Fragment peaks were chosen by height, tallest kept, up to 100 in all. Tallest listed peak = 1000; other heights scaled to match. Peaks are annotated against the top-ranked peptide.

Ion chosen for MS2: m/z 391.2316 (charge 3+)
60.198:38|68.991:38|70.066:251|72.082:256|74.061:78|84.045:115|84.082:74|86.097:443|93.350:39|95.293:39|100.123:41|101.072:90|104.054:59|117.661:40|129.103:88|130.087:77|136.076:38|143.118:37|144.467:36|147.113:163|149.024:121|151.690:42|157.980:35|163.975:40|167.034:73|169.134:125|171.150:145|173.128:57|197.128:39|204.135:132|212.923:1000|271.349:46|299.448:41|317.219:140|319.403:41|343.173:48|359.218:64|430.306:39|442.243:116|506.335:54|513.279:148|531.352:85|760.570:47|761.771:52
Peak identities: 147.113 [y1], 74.061 [y1++], 204.135 [y2], 317.219 [y3], 430.306 [y4], 531.352 [y5], 343.173 [b3], 442.243 [b4], 513.279 [b5], 129.103 [y1-H2O], 130.087 [y1-NH3], 72.082 [Imm-V], 84.045 [Imm-E-H2O], 84.082 [Imm-K-NH3], 86.097 [Imm-L/I], 101.072 [Imm-Q]
Proposed sequence: GREVAQTILGK
Est. probability: 0.99
Molecular formula: C50H90N16O16
Mass error: +0.8 ppm
Backbone bonds with an ion: 8 of 10
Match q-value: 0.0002
Protein match: Alpha-mannosidase (CNAG_00696, J9VMA8)
Organism: Cryptococcus neoformans
Order not fixed by the main ion series: G1-E3

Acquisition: The sample is from Cryptococcus neoformans VNI. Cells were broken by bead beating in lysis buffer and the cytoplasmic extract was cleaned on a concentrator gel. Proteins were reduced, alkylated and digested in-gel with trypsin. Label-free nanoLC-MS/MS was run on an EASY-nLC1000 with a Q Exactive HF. Experimental condition: strain: clinical isolate 2807 (VNI); material: cytoplasmic protein extract of yeast cells; medium: minimal medium. Enzymatic digestion was performed using trypsin. MS/MS acquired on Q Exactive HF.